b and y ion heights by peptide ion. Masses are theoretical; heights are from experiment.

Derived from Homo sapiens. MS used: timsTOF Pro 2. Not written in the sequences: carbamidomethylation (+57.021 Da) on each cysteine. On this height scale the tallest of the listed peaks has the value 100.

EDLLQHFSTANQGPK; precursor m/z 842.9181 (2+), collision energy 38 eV
245.08 86 b2
301.19 26 y3
358.16 96 b3
429.25 47 y4
471.24 69 b4
543.29 30 y5
599.30 12 b5
715.37 24 y7
736.36 100 b6
802.41 61 y8
883.43 12 b7
949.47 42 y9
1071.51 28 b9
1086.53 63 y10
1214.59 54 y11

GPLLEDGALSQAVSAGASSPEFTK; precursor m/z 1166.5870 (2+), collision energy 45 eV
268.17 60 b3
381.25 10 b4
395.23 48 y3
510.29 32 b5
524.27 48 y4
621.32 100 y5
625.32 46 b6
682.34 49 b7
708.36 45 y6
753.38 43 b8
795.39 38 y7
866.46 47 b9
923.45 44 y9
953.49 26 b10
994.48 24 y10
1081.52 74 y11
1180.58 22 y12
1251.66 10 b13
1379.68 19 y14
1466.71 40 y15

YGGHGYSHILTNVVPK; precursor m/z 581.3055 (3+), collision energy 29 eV
244.17 51 y2
415.17 19 b4
430.18 45 b8++
486.72 22 b9++
543.26 42 b10++
554.33 28 y10++
556.35 36 y5
593.79 38 b11++
635.26 30 b6
650.81 100 b12++
657.39 38 y6
664.37 57 y12++
700.34 75 b13++
749.88 42 b14++
761.41 21 y14++
770.48 43 y7
789.92 20 y15++
859.35 18 b8
883.56 8 y8
972.43 35 b9

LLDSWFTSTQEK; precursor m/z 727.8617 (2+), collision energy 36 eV
227.18 75 b2
276.16 64 y2
342.20 36 b3
404.21 51 y3
429.23 53 b4
505.26 39 y4
592.29 71 y5
615.31 32 b5
693.34 52 y6
762.38 28 b6
840.41 100 y7
863.43 18 b7
1026.49 29 y8
1113.52 36 y9
1228.55 44 y10
1341.63 19 y11

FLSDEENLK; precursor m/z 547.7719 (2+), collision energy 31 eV
260.20 20 y2
261.16 26 b2
348.19 7 b3
374.24 49 y3
463.22 11 b4
503.28 18 y4
592.26 8 b5
632.32 38 y5
747.35 40 y6
834.38 100 y7
835.35 15 b7
947.47 20 y8

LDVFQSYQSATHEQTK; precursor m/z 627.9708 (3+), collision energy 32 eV
229.12 60 b2
248.16 52 y2
328.19 70 b3
376.22 65 y3
407.71 70 y7++
451.22 64 y8++
475.26 30 b4
505.26 29 y4
515.25 50 y9++
596.78 70 y10++
603.31 35 b5
640.30 96 y11++
642.32 76 y5
690.35 29 b6
704.33 82 y12++
743.37 27 y6
777.86 100 y13++
814.41 61 y7
827.40 87 y14++
853.41 13 b7
884.91 13 y15++
901.44 40 y8
981.47 29 b8
1029.50 35 y9
1192.56 45 y10
1279.59 49 y11

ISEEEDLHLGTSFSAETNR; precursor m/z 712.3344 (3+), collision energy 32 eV
330.17 74 b3
390.21 30 y3
459.21 39 b4
477.21 80 b8++
506.74 100 y9++
519.25 37 y4
588.25 14 b5
590.29 31 y5
612.79 19 b11++
656.31 61 b12++
660.32 89 y12++
677.32 36 y6
703.28 16 b6
716.86 97 y13++
774.38 63 y14++
824.39 77 y7
838.90 59 y15++
903.42 69 y16++
911.42 19 y8
953.42 37 b8
967.94 70 y17++
1011.46 57 y18++
1012.47 54 y9
1069.49 14 y10

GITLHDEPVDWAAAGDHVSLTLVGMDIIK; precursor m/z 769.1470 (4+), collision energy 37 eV
272.16 30 b3
488.31 66 y4
522.30 43 b5
619.35 12 y5
637.33 24 b6
667.82 49 b12++
676.37 100 y6
713.41 56 y13++
766.37 53 b7
767.37 48 b15++
770.92 46 y14++
775.44 55 y7
799.43 23 y15++
834.95 38 y16++
870.47 12 y17++
888.52 27 y8
905.99 23 y18++
962.49 47 b9
999.03 14 y19++
1043.01 54 b20++
1077.52 26 b10
1150.07 52 b22++
1263.60 22 b11

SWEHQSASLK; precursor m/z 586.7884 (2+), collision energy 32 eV
274.12 94 b2
347.23 100 y3
403.16 24 b3
418.27 82 y4
505.30 26 y5
540.22 46 b4
633.36 44 y6
668.28 78 b5
755.31 28 b6
770.42 98 y7
826.35 50 b7
899.46 44 y8

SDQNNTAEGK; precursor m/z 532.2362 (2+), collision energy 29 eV
331.12 52 b3
333.18 20 y3
404.21 68 y4
505.26 100 y5
559.21 91 b5
619.30 66 y6
660.26 59 b6
733.35 46 y7
860.34 20 b8
861.41 52 y8

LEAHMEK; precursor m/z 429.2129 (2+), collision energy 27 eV
243.13 22 b2
276.16 7 y2
314.17 19 b3
407.20 18 y3
451.23 39 b4
544.25 100 y4
582.27 23 b5
615.29 41 y5
711.31 9 b6
744.33 56 y6

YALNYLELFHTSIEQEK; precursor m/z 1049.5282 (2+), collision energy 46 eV
235.11 23 b2
276.16 44 y2
348.19 54 b3
462.23 23 b4
533.26 75 y4
625.30 52 b5
733.37 100 y6
738.38 83 b6
834.42 94 y7
867.42 25 b7
971.48 94 y8
980.51 92 b8
1231.63 50 y10
1264.64 23 b10

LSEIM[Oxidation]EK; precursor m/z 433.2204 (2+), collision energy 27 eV
276.16 27 y2
330.17 42 b3
423.19 25 y3
536.27 27 y4
665.32 32 y5
752.35 100 y6

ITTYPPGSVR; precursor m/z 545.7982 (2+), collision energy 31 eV
215.14 40 b2
316.19 26 b3
418.24 13 y4
479.25 23 b4
515.29 50 y5
612.35 100 y6
775.41 21 y7
876.46 37 y8
977.51 18 y9